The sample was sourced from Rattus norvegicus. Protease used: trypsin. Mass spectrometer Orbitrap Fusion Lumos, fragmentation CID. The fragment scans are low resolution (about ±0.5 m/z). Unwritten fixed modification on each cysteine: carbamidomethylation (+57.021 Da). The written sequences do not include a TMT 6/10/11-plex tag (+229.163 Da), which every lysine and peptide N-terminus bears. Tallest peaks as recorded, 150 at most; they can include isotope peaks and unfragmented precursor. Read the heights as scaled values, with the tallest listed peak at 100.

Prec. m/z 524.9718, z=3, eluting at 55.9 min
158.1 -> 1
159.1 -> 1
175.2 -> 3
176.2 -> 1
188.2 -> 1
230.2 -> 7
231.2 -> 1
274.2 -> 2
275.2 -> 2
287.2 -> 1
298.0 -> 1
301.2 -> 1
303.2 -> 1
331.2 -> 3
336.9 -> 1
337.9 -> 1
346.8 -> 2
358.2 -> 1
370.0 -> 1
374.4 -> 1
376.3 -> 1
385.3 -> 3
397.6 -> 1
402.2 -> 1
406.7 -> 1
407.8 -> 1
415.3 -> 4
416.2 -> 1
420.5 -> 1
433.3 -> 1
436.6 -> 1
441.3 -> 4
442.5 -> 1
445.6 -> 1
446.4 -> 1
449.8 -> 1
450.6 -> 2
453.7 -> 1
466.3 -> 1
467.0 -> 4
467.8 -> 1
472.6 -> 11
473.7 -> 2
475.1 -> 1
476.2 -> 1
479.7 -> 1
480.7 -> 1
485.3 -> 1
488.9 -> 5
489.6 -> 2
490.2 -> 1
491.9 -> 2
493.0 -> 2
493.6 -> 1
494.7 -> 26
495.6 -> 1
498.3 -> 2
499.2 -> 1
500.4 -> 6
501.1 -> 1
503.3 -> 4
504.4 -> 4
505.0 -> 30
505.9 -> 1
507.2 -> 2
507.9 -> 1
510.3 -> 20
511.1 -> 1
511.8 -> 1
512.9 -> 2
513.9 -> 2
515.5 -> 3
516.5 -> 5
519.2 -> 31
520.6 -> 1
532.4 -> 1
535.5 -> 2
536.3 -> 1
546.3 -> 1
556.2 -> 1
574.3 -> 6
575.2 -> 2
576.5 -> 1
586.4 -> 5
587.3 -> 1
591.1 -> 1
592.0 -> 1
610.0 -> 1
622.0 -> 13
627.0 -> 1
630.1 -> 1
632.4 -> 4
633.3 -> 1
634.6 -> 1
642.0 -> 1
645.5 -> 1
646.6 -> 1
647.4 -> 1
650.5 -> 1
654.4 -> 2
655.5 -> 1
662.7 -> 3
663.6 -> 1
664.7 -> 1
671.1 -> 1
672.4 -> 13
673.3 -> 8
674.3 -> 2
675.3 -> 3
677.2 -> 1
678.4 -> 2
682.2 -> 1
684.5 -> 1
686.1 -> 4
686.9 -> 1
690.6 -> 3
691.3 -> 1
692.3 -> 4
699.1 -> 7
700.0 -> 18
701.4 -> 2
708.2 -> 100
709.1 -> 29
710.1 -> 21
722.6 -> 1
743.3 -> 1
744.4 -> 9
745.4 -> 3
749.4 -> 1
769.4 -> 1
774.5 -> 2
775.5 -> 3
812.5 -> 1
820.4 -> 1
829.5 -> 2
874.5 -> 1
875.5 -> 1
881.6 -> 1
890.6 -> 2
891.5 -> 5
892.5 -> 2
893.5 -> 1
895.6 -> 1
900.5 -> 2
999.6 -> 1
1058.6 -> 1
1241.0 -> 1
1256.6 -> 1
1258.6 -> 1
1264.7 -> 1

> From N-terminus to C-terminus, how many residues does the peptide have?
It contains 10 residues.

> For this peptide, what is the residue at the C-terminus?
It is arginine (R).

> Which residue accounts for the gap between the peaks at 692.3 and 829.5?
The gap equals 137.2 and corresponds to histidine (H), which has a residue mass of 137.1.

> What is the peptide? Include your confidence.
1. TATAVAHCKR - 99%

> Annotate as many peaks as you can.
{"175.2": "y1", "331.2": "b1", "441.3": "b7++", "500.4": "y6++", "503.3": "b3", "519.2": "precursor-H2O+++", "574.3": "b4", "575.2": "b4 iso1", "586.4": "y8++", "622.0": "y9++", "675.3": "y3-NH3", "692.3": "y3", "700.0": "b9++", "744.4": "b6", "745.4": "b6 iso1", "829.5": "y4"}